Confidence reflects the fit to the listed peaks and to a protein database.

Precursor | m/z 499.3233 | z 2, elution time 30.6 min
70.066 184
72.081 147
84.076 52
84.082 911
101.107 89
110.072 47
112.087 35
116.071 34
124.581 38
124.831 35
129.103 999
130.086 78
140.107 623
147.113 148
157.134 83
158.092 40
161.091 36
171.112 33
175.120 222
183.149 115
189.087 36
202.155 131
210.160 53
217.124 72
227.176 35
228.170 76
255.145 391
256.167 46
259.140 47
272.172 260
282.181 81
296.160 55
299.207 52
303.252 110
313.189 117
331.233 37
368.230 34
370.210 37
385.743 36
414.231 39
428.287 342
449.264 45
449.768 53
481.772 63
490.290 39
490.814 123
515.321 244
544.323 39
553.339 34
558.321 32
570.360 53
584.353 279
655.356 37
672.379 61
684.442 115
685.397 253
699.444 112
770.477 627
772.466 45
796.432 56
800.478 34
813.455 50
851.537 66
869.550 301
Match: KLGK(prop)VAPTK
Probability correct: 0.65
Peak annotations:
70.066 184 immonium P
72.081 147 immonium V
84.076 52 none
84.082 911 immonium K-NH3
101.107 89 a1+
110.072 47 none
112.087 35 none
116.071 34 none
124.581 38 none
124.831 35 none
129.103 999 y1-H2O+
130.086 78 y1-NH3+
140.107 623 none
147.113 148 y1+
157.134 83 none
158.092 40 none
161.091 36 none
171.112 33 none
175.120 222 none
183.149 115 none
189.087 36 none
202.155 131 none
210.160 53 none
217.124 72 none
227.176 35 none
228.170 76 none
255.145 391 none
256.167 46 none
259.140 47 none
272.172 260 none
282.181 81 b3-NH3+
296.160 55 none
299.207 52 b3+
303.252 110 none
313.189 117 none
331.233 37 none
368.230 34 none
370.210 37 none
385.743 36 none
414.231 39 none
428.287 342 none
449.264 45 none
449.768 53 none
481.772 63 none
490.290 39 none
490.814 123 p-NH3++
515.321 244 y5+
544.323 39 none
553.339 34 none
558.321 32 none
570.360 53 none
584.353 279 none
655.356 37 none
672.379 61 none
684.442 115 none
685.397 253 none
699.444 112 y6+
770.477 627 none
772.466 45 none
796.432 56 none
800.478 34 none
813.455 50 none
851.537 66 b8+
869.550 301 y8+

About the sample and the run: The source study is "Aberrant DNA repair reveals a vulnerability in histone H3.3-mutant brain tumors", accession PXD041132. Sampled organism(s): Homo sapiens. The sample: strain: U2OS; material: cells (histone gel bands from total extract). Proteins were subjected to digestion with trypsin. Fragmentation: HCD; instrument: Q Exactive HF.